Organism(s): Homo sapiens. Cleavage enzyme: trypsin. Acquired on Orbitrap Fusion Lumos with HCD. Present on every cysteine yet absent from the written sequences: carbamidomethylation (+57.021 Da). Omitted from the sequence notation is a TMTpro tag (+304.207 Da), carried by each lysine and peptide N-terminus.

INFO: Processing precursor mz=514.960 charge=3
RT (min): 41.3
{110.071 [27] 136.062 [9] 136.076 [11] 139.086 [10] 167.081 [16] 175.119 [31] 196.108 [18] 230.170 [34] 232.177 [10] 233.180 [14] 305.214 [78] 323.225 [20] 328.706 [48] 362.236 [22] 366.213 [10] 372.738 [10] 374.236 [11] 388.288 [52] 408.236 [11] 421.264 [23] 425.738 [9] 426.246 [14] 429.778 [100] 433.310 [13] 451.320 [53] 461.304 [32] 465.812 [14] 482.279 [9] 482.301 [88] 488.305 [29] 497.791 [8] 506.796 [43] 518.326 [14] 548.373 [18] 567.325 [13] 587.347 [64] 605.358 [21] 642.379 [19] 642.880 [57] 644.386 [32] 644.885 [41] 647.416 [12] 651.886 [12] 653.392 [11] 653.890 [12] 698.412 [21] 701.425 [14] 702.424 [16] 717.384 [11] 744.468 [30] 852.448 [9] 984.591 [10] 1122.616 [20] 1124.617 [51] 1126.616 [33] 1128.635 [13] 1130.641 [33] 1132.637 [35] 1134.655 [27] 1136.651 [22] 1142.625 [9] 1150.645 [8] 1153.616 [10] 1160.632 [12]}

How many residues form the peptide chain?
9 residues in total.

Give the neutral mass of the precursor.
A neutral mass of 1541.858 Da follows from (m/z − 1.00728) × 3.

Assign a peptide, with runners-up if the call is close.
GVGS(+79.97)PPGRK (99%)

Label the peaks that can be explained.
* 305.214 = tag ion
* 362.236 = b1
* 372.738 = y4-NH3++
* 408.236 = int PPGR
* 421.264 = y5-NH3++
* 429.778 = y5++
* 433.310 = a2
* 451.320 = y1
* 461.304 = b2
* 482.301 = prec-H3PO4+++
* 497.791 = b8-H3PO4++
* 518.326 = b3
* 587.347 = b4-H3PO4
* 647.416 = y3-NH3
* 744.468 = y4-NH3
* 984.591 = y7-H3PO4

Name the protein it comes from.
Histone-lysine N-methyltransferase NSD2 (NSD2, O96028), residues 434 to 442.

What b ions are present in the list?
b1, b2 and b3.

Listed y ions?
y1 and y5.